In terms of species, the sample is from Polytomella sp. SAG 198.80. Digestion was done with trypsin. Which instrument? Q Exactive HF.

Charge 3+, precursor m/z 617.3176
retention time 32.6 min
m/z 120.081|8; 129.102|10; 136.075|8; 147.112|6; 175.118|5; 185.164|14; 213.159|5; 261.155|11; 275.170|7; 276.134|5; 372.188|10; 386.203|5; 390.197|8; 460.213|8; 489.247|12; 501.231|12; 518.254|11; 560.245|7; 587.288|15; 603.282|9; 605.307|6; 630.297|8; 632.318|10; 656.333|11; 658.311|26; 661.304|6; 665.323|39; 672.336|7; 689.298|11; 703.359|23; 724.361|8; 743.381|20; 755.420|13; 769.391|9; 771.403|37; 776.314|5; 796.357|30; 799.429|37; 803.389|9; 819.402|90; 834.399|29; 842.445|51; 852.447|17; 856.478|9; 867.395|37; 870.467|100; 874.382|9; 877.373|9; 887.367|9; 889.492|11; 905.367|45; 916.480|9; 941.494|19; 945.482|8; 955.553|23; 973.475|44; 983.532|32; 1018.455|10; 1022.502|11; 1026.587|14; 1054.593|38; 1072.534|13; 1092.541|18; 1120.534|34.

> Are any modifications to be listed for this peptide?
None to report.

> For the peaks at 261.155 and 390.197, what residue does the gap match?
Gap of 129.042 observed, consistent with residue mass 129.043 for glutamate (E).

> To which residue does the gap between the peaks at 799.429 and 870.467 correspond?
The distance between the peaks is 71.038, which fits the residue mass of alanine (A), 71.037.

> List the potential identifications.
IVVSRDEALAMFQENK
Chance of being right: 0.99
Lower-ranked matches: n/a

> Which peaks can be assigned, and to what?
{"b8": 870.467, "y14^2": 819.402, "y5": 665.323, "b10": 1054.593, "b7": 799.429, "y7": 867.395, "y6": 796.357, "b8-H2O": 852.447, "a2": 185.164, "a10": 1026.587, "y4-NH3": 501.231, "y4": 518.254, "y2": 261.155, "y1-H2O": 129.102, "y3-H2O": 372.188, "immonium F": 120.081, "y3": 390.197, "y1": 147.112, "b2": 213.159, "internal FQ": 276.134}

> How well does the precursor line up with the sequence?
That is an error of -5.1 ppm, since the calculated m/z is 617.3207.

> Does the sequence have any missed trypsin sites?
1 found, after R5.